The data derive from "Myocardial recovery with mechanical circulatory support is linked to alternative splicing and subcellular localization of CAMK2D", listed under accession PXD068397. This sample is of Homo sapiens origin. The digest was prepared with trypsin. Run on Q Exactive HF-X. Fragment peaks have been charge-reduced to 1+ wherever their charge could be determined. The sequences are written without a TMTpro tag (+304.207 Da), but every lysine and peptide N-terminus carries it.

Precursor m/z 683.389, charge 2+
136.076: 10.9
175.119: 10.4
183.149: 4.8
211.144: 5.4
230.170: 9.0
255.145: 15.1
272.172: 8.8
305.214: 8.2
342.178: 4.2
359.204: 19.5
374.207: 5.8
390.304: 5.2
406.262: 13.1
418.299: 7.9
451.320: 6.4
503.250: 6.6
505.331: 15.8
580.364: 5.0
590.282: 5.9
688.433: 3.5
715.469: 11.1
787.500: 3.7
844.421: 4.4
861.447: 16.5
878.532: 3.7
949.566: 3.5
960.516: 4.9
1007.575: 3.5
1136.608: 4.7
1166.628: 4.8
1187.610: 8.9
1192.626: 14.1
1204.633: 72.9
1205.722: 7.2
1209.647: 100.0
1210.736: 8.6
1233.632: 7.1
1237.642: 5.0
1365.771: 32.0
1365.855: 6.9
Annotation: y1 at 175.119 | y2 at 272.172 | y3 at 359.204 | y7 at 861.447 | y8 at 960.516 | b1 at 406.262 | b2 at 505.331 | b4 at 715.469 | b5 at 878.532 | b6 at 1007.575 | y2-NH3 at 255.145 | y3-NH3 at 342.178 | y7-NH3 at 844.421 | parent at 1365.771 | int PLY at 374.207 | int PLYE at 503.250 | int PLYES at 590.282 | immonium Y at 136.076 | whole tag at 305.214
Best match: TVPLYESPR [0.99]
Modified residues: only the fixed ones
Chemical formula: C56[13C]7H101N13[15N]2O18
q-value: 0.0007
Taxon: Homo sapiens
Neutral mass: 1364.763 Da
Order taken from the database: P3-L4